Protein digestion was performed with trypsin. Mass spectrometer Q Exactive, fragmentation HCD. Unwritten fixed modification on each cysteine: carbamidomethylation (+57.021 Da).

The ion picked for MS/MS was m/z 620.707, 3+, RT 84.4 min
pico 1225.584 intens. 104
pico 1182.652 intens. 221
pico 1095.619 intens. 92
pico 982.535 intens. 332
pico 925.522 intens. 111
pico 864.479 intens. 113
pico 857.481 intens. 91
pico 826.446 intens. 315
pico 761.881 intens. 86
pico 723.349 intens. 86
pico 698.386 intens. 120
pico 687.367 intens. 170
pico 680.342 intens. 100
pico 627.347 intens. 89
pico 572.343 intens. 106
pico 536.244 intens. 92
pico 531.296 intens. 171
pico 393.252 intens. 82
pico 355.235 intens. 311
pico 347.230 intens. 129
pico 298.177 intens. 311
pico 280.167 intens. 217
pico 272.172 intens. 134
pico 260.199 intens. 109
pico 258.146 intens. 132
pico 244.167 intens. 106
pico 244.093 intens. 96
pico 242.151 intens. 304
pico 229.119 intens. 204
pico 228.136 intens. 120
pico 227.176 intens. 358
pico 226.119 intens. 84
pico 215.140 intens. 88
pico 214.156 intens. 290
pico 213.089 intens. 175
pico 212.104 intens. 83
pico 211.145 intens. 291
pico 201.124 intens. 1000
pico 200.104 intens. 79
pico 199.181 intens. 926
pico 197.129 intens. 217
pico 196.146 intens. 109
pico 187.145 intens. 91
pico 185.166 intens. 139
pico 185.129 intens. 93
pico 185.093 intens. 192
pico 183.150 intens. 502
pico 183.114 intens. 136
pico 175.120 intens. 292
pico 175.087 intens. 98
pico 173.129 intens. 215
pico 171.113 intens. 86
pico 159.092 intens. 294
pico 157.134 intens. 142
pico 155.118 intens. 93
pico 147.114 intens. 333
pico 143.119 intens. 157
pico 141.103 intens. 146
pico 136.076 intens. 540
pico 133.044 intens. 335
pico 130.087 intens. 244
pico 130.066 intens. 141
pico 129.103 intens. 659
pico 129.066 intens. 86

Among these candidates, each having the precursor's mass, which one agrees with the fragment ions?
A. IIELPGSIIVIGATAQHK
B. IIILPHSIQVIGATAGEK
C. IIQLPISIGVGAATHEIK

Selected: C, IIQLPISIGVGAATHEIK. The matched b and y ions number 2 for A, 2 for B and 11 for C.

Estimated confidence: 99%
Peak identities:
199.18  a(2)
129.10  y(1)-H2O
227.18  b(2)
147.11  y(1)
982.54  y(10)
826.45  y(8)
355.24  b(3)
298.18  PIS internal
130.09  y(1)-NH3
1182.65  y(12)
280.17  PIS-H2O internal
258.15  SIG internal
228.14  VGA internal
698.39  y(6)
925.52  y(9)
260.20  y(2)
1095.62  y(11)
627.35  y(5)
200.10  GAA internal